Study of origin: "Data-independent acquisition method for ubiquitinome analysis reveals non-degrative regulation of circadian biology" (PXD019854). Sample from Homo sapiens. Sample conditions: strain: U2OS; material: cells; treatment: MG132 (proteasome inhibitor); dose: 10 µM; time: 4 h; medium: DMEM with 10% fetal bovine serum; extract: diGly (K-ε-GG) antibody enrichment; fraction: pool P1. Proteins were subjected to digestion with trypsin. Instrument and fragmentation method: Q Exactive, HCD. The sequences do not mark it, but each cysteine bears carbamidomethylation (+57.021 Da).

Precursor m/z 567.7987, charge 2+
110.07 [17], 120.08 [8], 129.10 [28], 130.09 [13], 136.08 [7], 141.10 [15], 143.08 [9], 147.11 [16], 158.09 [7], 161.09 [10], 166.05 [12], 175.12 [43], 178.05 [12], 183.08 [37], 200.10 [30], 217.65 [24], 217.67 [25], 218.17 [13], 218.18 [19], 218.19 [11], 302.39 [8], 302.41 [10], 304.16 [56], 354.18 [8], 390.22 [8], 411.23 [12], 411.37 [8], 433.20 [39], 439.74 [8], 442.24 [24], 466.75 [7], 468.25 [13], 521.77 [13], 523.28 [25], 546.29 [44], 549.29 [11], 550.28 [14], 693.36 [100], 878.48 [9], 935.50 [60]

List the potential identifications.
AQK[GG]FLEER
Posterior probability: 99%

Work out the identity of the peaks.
{"175.12": "y1", "304.16": "y2", "433.20": "y3", "546.29": "y4", "693.36": "y5", "935.50": "y6", "468.25": "y6^2+", "200.10": "b2", "442.24": "b3", "158.09": "y1-NH3", "523.28": "y7-H2O^2+", "183.08": "b2-NH3", "390.22": "internal K[GG]F", "120.08": "imm(F)"}

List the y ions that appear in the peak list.
y1, y2, y3, y4, y5 and y6.

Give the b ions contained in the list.
b2 and b3.

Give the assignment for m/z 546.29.
m/z 546.29, ion y4, the last 4 residues (LEER), charge 1+.